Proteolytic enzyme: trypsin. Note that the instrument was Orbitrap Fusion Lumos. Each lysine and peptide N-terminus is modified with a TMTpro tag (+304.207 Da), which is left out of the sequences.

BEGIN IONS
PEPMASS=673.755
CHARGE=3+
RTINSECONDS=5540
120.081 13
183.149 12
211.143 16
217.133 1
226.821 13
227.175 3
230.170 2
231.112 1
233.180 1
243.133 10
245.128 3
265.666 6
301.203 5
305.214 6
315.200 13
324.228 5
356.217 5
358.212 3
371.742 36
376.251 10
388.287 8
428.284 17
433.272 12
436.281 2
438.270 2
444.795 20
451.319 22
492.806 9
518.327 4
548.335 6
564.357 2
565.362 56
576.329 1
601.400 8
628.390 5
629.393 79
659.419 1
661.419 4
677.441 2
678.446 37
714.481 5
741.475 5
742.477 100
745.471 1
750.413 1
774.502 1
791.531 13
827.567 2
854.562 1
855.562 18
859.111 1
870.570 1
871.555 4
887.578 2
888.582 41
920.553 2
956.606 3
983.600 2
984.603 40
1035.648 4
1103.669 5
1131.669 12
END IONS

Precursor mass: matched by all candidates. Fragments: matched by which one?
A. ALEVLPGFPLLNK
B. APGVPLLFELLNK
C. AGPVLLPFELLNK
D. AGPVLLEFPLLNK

D, which is AGPVLLEFPLLNK.

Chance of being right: 0.99
Labelled peaks:
- imm. F, 120.08
- PL-CO internal, 183.15
- PL internal, 211.14
- FP-CO internal, 217.13
- LL internal, 227.18
- LE internal, 243.13
- FP internal, 245.13
- cleaved tag, 305.21
- PLL internal, 324.23
- LLE internal, 356.22
- FPL internal, 358.21
- b1, 376.25
- b2, 433.27
- y5-NH3(2+), 436.28
- PLLN internal, 438.27
- y5(2+), 444.80
- y1, 451.32
- y6(2+), 518.33
- y2-NH3, 548.34
- y2, 565.36
- a4, 601.40
- b4, 629.39
- y3-NH3, 661.42
- y3, 678.45
- a5, 714.48
- b5, 742.48
- y10(2+), 745.47
- y4-NH3, 774.50
- y4, 791.53
- a6, 827.57
- b6, 855.56
- y5-NH3, 871.56
- y5, 888.58
- a7, 956.61
- b7, 984.60
- y6, 1035.65
- b8, 1131.67